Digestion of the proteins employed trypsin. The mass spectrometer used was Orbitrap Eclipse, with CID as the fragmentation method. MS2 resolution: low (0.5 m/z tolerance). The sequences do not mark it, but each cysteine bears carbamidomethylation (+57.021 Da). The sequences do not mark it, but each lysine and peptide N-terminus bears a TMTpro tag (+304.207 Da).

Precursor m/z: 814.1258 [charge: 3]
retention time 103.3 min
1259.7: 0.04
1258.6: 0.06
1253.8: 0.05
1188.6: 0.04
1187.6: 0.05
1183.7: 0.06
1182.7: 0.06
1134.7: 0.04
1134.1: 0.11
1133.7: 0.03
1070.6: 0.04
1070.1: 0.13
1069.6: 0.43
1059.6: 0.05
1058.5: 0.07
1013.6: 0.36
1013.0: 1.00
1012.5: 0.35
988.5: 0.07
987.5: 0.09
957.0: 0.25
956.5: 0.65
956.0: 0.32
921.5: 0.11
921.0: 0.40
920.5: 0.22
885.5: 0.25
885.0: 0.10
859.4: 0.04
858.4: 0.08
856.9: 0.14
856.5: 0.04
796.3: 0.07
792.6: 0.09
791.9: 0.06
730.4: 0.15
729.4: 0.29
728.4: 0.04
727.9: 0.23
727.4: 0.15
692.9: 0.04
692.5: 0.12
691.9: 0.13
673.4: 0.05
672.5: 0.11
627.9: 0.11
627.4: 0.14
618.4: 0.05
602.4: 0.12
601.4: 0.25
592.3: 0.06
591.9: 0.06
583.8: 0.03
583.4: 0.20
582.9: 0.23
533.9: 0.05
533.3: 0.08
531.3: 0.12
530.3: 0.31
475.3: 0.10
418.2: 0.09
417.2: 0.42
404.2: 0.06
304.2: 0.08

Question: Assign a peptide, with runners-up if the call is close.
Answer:
- VAPPLSLTVAEAEEGAAILER, probability 0.99

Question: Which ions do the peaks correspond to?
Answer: b18++ 1013.0; b17++ 956.5; b19++ 1069.6; y3 417.2; b16++ 921.0; y4 530.3; y7 729.4; y5 601.4; b12++ 727.9; y5-H2O 583.4; y7 13C 730.4; b10++ 627.4; b14++ 856.9; b11++ 691.9; y4 13C 531.3; y5 13C 602.4; y6 672.5; b15++ 885.0; b2 475.3; y9 987.5; y3 13C 418.2; y8 858.4; y2 304.2; y10 1058.5; y9 13C 988.5; b13++ 791.9; b9 1182.7; b1 404.2; y12 1258.6; y6 13C 673.4; y10 13C 1059.6; b10 1253.8; y11 1187.6; b10-H2O++ 618.4; y8 13C 859.4; y12 13C 1259.7; y11 13C 1188.6; b20++ 1133.7

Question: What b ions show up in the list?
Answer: b1, b2, b9, b10, b11, b12, b13, b14, b15, b16, b17, b18, b19 and b20.

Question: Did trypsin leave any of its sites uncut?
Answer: No, none.

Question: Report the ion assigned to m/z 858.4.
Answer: The identity of the m/z 858.4 peak is y8: the last 8 residues (EGAAILER), charge 1+.